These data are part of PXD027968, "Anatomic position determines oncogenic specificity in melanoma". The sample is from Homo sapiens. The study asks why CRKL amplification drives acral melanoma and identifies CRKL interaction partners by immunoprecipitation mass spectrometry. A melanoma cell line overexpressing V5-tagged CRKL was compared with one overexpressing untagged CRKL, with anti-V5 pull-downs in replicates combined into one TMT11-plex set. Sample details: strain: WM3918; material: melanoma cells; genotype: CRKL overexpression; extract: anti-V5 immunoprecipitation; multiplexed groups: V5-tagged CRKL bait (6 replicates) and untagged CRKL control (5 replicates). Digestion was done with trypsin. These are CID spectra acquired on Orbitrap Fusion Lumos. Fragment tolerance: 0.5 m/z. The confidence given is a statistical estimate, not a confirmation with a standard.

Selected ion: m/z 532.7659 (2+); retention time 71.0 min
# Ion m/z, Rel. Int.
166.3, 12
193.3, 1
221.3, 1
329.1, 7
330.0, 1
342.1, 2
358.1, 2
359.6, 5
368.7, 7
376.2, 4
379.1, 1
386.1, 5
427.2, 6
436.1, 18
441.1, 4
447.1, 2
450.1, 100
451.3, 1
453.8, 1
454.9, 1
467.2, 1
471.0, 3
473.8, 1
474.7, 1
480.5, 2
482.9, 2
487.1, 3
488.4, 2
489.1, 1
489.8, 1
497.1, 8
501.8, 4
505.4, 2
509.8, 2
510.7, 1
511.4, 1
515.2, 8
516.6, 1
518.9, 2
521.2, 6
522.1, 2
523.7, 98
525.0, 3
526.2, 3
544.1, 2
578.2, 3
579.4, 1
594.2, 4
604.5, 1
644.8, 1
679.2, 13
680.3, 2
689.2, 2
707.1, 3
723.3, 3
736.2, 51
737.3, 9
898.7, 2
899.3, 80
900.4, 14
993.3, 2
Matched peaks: 523.7 [parent-H2O++], 899.3 [b7+], 736.2 [b6+], 900.4 [b7+ iso1], 679.2 [b5+], 737.3 [b6+ iso1], 329.1 [y2+], 521.2 [b3+], 386.1 [y3+], 487.1 [y4+], 707.1 [y6+], 578.2 [b4+], 358.1 [b2+], 544.1 [y5+], 522.1 [b3+ iso1], 680.3 [b5+ iso1], 579.4 [b4+ iso1]
Assignment: (tmt)-GAYGTGYF (prob. 99%)
Modified residues: a TMT 6/10/11-plex tag on the N-terminus
Elemental formula: C48[13C]4H70N9[15N]O14
Calculated monoisotopic mass: 1063.5178 Da
Mass error: -0.5 ppm
Bonds covered: 6 of 7
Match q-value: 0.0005
From protein: ATP-dependent RNA helicase A (DHX9, Q08211)
Location: 1254-1261